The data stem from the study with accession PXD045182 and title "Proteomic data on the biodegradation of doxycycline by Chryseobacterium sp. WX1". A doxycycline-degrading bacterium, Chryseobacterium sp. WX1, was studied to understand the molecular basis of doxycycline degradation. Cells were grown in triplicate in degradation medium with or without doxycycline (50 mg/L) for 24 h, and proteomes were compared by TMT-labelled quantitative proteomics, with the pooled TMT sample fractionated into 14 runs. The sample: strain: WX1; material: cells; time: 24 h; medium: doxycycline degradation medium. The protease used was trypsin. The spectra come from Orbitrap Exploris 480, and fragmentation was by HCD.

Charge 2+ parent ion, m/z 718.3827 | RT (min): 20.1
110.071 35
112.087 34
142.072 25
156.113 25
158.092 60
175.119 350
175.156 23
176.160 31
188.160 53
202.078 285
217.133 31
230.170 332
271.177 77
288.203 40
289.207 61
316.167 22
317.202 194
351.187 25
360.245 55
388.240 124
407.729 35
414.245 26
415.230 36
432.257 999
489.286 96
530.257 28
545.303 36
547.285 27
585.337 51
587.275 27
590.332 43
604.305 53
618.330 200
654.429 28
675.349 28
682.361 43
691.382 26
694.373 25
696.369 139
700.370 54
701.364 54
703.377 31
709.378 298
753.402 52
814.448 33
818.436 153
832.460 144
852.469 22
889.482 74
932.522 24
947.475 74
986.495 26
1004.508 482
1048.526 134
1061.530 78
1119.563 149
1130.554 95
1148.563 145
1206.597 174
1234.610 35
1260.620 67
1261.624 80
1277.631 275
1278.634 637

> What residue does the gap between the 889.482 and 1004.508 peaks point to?
The peaks are 115.026 apart, matching aspartate (D) with residue mass 115.027.

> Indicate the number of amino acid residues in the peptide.
A total of 12 residues.

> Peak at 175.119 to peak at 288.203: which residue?
Taking the difference yields 113.084, in agreement with leucine or isoleucine (L/I), residue mass 113.084.

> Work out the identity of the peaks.
175.119	y_1+
288.203	y_2+
432.257	y_4+
547.285	y_5+
604.305	y_6+
818.436	y_8+
947.475	y_9+
1048.526	y_10+
1119.563	y_11+
317.202	b_1+
388.240	b_2+
489.286	b_3+
618.330	b_4+
832.460	b_6+
889.482	b_7+
1004.508	b_8+
1061.530	b_9+
1148.563	b_10+
158.092	y_1-NH3+
271.177	y_2-NH3+
414.245	y_4-H2O+
415.230	y_4-NH3+
530.257	y_5-NH3+
587.275	y_6-NH3+
701.364	b_5-H2O+
814.448	b_6-H2O+
986.495	b_8-H2O+
1130.554	b_10-H2O+
289.207	a_1+
360.245	a_2+
590.332	a_4+
709.378	precursor-H2O++
112.087	Imm-R-NH3
230.170	intact tag

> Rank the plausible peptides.
[+229.1629]-SATETLGDGSIR
Reliability: 99%
Close rivals: none

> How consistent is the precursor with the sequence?
The deviation from the calculated m/z of 718.3831 is -0.6 ppm.

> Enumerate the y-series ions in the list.
y1, y2, y4, y5, y6, y8, y9, y10 and y11.